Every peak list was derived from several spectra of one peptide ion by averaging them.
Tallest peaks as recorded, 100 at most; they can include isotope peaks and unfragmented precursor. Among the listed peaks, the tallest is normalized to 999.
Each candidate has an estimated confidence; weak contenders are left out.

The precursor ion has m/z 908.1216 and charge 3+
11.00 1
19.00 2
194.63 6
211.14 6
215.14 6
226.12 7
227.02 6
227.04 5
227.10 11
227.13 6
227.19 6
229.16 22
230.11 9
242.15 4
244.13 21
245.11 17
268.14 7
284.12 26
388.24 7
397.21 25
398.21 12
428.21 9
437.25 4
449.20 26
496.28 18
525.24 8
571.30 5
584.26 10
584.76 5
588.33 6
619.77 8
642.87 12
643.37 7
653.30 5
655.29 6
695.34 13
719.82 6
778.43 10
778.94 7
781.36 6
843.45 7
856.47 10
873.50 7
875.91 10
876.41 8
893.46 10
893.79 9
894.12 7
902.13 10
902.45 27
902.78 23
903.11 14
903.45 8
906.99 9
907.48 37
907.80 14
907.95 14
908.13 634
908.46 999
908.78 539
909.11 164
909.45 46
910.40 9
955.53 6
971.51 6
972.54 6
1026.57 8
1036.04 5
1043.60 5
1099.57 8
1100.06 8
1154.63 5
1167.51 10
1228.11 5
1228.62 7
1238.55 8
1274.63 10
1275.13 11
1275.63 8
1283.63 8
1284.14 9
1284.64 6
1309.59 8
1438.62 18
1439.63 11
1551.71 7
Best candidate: E[-18.0106]RQEQQEQEAAELQAVTAIAEGRR
Confidence in the match: near certain
Competing matches: none
Modifications: cyclisation to pyroglutamate on E1
Elemental formula: C111H184N38O42
Calculated monoisotopic mass: 2721.3430 Da
Cleavages seen: 16 of 23
Protein: DNA-directed RNA polymerase subunit omega (rpoZ, P0A800)
Location: 68-91
Species: Escherichia coli
Marked peaks: y_3(2+) (194.63), internal LQ (242.15), b_2 (268.14), y_3 (388.24), y_8(2+) (437.25), b_4 (525.24), y_5-NH3 (571.30), b_9(2+) (584.26), b_9(2+) iso1 (584.76), y_5 (588.33), b_10(2+) (619.77), y_12(2+) (642.87), y_12(2+) iso1 (643.37), b_5 (653.30), b_11(2+) (655.29), b_12(2+) (719.82), y_15(2+) (778.43), y_15(2+) iso1 (778.94), b_6 (781.36), y_8-NH3 (856.47), y_8 (873.50), b_15(2+) (875.91), b_15(2+) iso1 (876.41), precursor-H2O(3+) (902.13), precursor-NH3(3+) (902.45), precursor-NH3(3+) iso1 (902.78), precursor-NH3(3+) iso2 (903.11), precursor-NH3(3+) iso3 (903.45), precursor(3+) (908.13), precursor(3+) iso1 (908.46), precursor(3+) iso2 (908.78), precursor(3+) iso3 (909.11), b_7 (910.40), y_9-NH3 (955.53), y_18(2+) (971.51), y_10-NH3 (1026.57), y_10 (1043.60), y_20(2+) (1099.57), y_20(2+) iso1 (1100.06), y_11-NH3 (1154.63), b_9 (1167.51), y_22(2+) (1228.11), y_22(2+) iso1 (1228.62), b_10 (1238.55), b_23(2+) (1274.63), b_23(2+) iso1 (1275.13), b_23(2+) iso2 (1275.63), b_11 (1309.59), b_12 (1438.62), b_12 iso1 (1439.63), b_13 (1551.71)

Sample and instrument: Organism of origin: Escherichia coli. Fragmentation = HCD.